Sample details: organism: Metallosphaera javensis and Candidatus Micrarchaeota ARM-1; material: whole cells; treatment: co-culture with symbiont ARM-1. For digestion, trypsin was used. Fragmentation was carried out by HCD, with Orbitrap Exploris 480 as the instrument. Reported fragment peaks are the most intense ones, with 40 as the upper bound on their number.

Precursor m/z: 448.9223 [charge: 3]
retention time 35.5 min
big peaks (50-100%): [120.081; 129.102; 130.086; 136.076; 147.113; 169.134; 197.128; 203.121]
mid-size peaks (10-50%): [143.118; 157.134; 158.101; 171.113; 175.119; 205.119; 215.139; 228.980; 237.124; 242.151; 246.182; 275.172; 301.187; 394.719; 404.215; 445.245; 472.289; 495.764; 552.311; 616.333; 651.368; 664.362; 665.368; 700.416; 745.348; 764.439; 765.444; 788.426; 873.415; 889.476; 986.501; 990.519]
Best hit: IGALTTHYEIVK, probability 0.99
Mods: none
Monoisotopic mass: 1343.7449 Da
Matched intensity: 56%
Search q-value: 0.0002
Neutral mass: 1343.745 Da
Order not shown by the fragments: Y8-E9
Ion assignments: {"129.102": "y1-H2O", "130.086": "y1-NH3", "136.076": "imm. Y", "143.118": "a2", "147.113": "y1", "171.113": "b2", "197.128": "internal LT-H2O", "215.139": "internal LT", "242.151": "b3", "246.182": "y2", "394.719": "y6^2", "445.245": "y7^2", "495.764": "y8^2", "552.311": "y9^2", "616.333": "y11^2", "651.368": "y5", "788.426": "y6", "889.476": "y7", "986.501": "b9", "990.519": "y8"}